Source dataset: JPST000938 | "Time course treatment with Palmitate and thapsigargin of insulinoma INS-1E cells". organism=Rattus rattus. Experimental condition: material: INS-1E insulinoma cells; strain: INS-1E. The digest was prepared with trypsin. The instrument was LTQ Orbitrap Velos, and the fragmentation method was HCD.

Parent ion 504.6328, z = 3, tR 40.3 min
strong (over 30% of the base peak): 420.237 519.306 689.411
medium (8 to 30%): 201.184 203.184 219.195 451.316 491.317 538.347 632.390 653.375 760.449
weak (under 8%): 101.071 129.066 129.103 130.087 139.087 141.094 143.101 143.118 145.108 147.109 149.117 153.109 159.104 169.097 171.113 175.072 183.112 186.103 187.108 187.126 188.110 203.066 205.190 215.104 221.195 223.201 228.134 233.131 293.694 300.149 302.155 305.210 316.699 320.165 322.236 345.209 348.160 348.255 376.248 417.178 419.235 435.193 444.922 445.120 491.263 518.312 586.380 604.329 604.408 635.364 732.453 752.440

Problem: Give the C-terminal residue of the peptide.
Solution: Lysine [K].

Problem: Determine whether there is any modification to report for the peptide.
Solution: Yes, as follows: an iTRAQ 8-plex tag on the N-terminus and an iTRAQ 8-plex tag on K9.

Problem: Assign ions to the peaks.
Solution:
y1	451.316
y2	538.347
y3	653.375
y4	752.440
b1	420.237
b2	519.306
b3	632.390
b4	689.411
b5	760.449
y3-H2O	635.364
a5	732.453
int GA-CO	101.071
int GA	129.066
int IG-CO	143.118
int IG	171.113
int DS-CO	175.072
int VD-CO	187.108
int DS	203.066
int VD	215.104
int GAV	228.134
cleaved tag	305.210

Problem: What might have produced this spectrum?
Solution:
  [iTRAQ8plex]-DVIGAVDSK[iTRAQ8plex] (0.99)

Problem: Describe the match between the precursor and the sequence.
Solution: m/z (calc) = 504.6345; error = -3.3 ppm.

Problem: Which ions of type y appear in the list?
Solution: y1, y2, y3 and y4.

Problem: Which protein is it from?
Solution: A-kinase anchor protein 13 (Akap13, F1M3G7, Rattus norvegicus), residues 2145 to 2153.

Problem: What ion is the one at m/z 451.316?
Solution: Assignment for m/z 451.316: y1, i.e. the last residue (K), charge 1+.